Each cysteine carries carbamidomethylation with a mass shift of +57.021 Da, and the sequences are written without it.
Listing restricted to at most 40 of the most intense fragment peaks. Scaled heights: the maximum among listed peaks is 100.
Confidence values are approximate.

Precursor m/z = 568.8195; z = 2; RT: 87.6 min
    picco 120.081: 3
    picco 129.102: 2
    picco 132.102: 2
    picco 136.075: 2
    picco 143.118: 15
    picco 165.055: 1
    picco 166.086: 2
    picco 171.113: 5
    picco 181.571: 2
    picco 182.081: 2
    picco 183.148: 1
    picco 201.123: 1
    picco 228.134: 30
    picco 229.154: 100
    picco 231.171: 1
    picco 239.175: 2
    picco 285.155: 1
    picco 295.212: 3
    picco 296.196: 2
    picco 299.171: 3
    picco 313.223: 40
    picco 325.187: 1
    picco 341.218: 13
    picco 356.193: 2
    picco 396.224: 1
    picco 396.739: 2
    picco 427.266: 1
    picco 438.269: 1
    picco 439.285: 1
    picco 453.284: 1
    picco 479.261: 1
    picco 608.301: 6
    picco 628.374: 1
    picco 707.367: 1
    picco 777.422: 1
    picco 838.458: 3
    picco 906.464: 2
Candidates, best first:
  IGQPPGLNEVL: 90%
Mods: none
Elemental formula: C51H85N13O16
Explained intensity: 13%
Bond coverage: 6 of 10
Taxon: Homo sapiens
Ions assigned:
ion	m/z
y1	132.102
a2	143.118
b2	171.113
y2	231.171
b3	299.171
b4	396.224
b8	777.422
y8	838.458
b9	906.464

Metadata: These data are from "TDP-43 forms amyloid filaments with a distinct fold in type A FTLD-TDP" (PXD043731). The analysed material came from Homo sapiens. The proteins were cleaved with chymotrypsin. Acquisition: HCD on Orbitrap Eclipse.